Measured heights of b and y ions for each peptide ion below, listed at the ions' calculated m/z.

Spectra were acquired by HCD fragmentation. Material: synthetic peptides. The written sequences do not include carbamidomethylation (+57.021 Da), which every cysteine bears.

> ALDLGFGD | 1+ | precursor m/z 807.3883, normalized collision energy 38
134.045 20 y1
185.128 320 b2
191.066 110 y2
300.155 999 b3
338.135 120 y3
395.156 40 y4
413.239 20 b4
470.261 100 b5
508.240 40 y5
617.329 20 b6

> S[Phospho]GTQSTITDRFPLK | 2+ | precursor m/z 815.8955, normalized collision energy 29
147.113 360 y1
260.197 50 y2
326.075 130 b3
357.250 679 y3
454.133 140 b4
504.318 140 y4
541.165 90 b5
545.816 80 y9 2+
589.332 140 y10 2+
653.362 689 y11 2+
660.419 689 y5
703.886 280 y12 2+
732.396 999 y13 2+
775.446 250 y6
876.494 869 y7
989.578 589 y8
1090.625 519 y9
1127.473 60 b10
1177.658 759 y10
1274.541 270 b11
1305.716 170 y11
1484.678 170 b13

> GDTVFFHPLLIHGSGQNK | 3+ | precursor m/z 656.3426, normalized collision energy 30
147.113 90 y1
173.056 100 b2
261.156 90 y2
274.103 569 b3
364.178 460 y7 2+
373.172 180 b4
420.720 40 y8 2+
446.236 40 y4
477.262 40 y9 2+
520.240 80 b5
533.268 90 y5
582.330 699 y11 2+
590.289 529 y6
650.860 549 y12 2+
727.348 420 y7
789.907 40 b15 2+
797.928 999 y14 2+
804.367 130 b7
840.432 150 y8
847.462 250 y15 2+
853.936 30 b16 2+
897.986 110 y16 2+
953.516 120 y9
1066.600 90 y10
1127.588 150 b10
1163.653 829 y11
1240.672 190 b11

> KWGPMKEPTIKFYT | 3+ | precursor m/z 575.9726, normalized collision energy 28
120.066 416 y1
283.129 167 y2
315.182 139 b2
372.203 56 b3
429.221 611 b7 2+
435.242 999 y7 2+
469.256 28 b4
477.747 56 b8 2+
558.292 222 y4
563.811 28 y9 2+
584.813 83 b10 2+
600.296 278 b5
648.860 167 b11 2+
671.376 111 y5
677.857 83 y11 2+
706.368 416 y12 2+
722.394 194 b12 2+
728.391 333 b6
772.424 139 y6
799.408 361 y13 2+
803.926 167 b13 2+
857.434 305 b7
869.477 555 y7
998.519 56 y8
1168.618 56 b10